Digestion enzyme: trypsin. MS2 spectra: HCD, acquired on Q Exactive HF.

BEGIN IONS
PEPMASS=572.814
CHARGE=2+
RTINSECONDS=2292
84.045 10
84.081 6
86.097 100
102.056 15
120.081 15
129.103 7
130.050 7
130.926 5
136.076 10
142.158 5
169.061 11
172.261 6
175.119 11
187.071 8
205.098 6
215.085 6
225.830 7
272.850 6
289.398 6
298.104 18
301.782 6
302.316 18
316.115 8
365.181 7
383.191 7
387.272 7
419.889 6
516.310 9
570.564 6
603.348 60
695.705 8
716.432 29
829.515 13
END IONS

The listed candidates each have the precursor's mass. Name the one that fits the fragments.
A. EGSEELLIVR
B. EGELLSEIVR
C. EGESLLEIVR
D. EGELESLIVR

Chosen: B (EGELLSEIVR).

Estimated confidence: almost certain, 99%
Peaks accounted for: 86.097 imm L/I, 603.348 y5, 716.432 y6, 298.104 b3-H2O, 102.056 a1, 829.515 y7, 175.119 y1, 169.061 b2-H2O, 84.045 imm E-H2O, 516.310 y4, 187.071 b2, 316.115 b3, 387.272 y3